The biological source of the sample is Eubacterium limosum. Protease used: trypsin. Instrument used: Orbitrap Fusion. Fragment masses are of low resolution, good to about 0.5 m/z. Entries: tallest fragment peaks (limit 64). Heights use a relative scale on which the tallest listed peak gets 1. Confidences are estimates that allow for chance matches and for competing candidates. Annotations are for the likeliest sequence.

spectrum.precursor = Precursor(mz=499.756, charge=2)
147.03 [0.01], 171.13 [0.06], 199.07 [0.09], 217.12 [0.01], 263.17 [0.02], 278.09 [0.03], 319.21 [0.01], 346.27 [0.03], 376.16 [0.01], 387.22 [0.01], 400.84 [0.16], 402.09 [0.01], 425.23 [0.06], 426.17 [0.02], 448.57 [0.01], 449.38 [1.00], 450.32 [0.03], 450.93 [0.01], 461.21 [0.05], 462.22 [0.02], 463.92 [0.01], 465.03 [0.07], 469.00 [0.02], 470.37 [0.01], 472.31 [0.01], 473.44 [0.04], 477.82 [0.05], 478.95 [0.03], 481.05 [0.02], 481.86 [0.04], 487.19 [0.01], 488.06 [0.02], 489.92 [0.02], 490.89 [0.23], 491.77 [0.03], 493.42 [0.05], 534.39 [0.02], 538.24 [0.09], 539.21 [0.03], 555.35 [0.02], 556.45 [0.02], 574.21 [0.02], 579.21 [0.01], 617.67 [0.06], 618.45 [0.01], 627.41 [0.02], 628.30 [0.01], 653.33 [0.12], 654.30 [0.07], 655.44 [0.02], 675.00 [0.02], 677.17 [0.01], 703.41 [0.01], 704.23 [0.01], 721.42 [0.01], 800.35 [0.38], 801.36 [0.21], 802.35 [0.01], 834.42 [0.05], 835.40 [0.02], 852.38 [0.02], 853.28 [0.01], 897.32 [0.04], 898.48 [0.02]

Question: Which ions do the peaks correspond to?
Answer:
278.09	y2 +MK
425.23	y3 +F
538.24	y4 +I
653.33	y5 +D
800.35	y6 +F
400.84	y6 2+
897.32	y7 +P
449.38	y7 2+
199.07	b2 +TP
346.27	b3 +F
461.21	b4 +D
834.42	b7-H2O
171.13	a2
490.89	prec-H2O 2+
426.17	y3 isotope
462.22	b4 isotope
539.21	y4 isotope
654.30	y5 isotope
801.36	y6 isotope
835.40	b7-H2O isotope
898.48	y7 isotope

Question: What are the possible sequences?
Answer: TPFDIFMK - very high, 99%